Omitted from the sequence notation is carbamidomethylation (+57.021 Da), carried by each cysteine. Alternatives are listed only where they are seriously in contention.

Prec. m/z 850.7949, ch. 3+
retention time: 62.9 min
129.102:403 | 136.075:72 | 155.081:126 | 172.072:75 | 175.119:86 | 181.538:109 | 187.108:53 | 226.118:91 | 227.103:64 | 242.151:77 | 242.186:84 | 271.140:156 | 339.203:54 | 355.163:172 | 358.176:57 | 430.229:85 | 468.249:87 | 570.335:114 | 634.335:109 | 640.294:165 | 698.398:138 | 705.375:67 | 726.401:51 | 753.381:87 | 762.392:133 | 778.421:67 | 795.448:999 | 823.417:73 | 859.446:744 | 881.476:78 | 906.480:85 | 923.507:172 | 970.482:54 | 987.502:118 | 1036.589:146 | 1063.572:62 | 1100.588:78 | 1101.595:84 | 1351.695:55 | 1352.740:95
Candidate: LKPEQLGDISVGNVLQPGAGAIM[Oxidation]AR
Estimated confidence: good
Calculated mass: 2549.3636 Da | Mass error: -0.3 ppm | Intensity explained: 74% | Source protein: 3-ketoacyl-CoA thiolase B, peroxisomal (Acaa1b, Q8VCH0) | Observed mass: 2549.363 Da | Stretches of unproven order: L1-K2, P3-D8, I9-V14, G20-A24
Matched peaks: 175.119 = y1, 226.118 = internal PGA, 242.151 = internal GAI, 242.186 = b2, 271.140 = internal VGN, 339.203 = internal LQP, 355.163 = internal PEQ, 430.229 = y9 2+, 468.249 = internal PEQL, 570.335 = y6-CH4SO, 634.335 = y6, 640.294 = internal PEQLGD, 698.398 = y8-CH4SO, 705.375 = y7, 762.392 = y8, 795.448 = y9-CH4SO, 859.446 = y9, 881.476 = b8, 923.507 = b18 2+, 970.482 = y10-NH3, 987.502 = y10, 1036.589 = y11-CH4SO, 1063.572 = b10-H2O, 1100.588 = y11, 1101.595 = y11 M+1

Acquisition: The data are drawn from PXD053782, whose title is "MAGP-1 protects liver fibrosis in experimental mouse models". Source species: Mus musculus. Recorded for this sample: material: liver extracellular matrix scaffold; genotype: wild type (Mfap2+/+ littermate); treatment: carbon tetrachloride (CCl4) injection; time: 8 weeks of CCl4; extract: decellularized insoluble matrix, in-solution digest. Enzymatic digestion was performed using trypsin. The mass spectrometer used was LTQ Orbitrap Elite, with HCD as the fragmentation method.